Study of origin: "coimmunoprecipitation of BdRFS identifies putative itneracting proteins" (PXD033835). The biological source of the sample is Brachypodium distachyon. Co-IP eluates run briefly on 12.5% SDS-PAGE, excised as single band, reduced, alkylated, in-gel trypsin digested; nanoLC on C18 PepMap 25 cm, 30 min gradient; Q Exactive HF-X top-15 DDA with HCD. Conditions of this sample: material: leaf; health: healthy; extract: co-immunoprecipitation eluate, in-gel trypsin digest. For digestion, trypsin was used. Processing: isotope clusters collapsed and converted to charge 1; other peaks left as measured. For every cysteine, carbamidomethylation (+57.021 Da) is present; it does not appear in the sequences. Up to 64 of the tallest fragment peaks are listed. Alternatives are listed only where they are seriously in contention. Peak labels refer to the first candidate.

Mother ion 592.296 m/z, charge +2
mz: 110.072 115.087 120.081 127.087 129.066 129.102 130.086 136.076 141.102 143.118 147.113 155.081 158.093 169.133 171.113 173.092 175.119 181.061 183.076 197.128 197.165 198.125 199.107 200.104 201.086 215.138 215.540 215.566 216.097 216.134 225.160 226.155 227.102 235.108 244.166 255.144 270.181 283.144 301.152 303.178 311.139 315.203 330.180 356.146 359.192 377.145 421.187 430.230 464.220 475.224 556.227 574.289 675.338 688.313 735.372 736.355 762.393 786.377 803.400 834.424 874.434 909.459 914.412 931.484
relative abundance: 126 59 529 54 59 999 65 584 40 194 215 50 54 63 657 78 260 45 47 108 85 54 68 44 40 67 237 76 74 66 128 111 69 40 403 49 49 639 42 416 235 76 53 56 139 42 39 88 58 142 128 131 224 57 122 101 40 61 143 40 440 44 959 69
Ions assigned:
147.11,y1
359.19,y3
430.23,y4
688.31,y6
914.41,y8
171.11,b2
270.18,b3
129.10,y1-H2O
130.09,y1-NH3
736.36,b7-H2O
143.12,a2
356.15,int(PEE)
556.23,int(PEEEA)
Best hit: VAVPEEEAPDK
How sure: fairly confident, 95%
Chemical formula: C51H82N12O20
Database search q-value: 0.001
From protein: Glutaredoxin domain-containing protein (LOC100840069, I1IV88)
Location: 128-138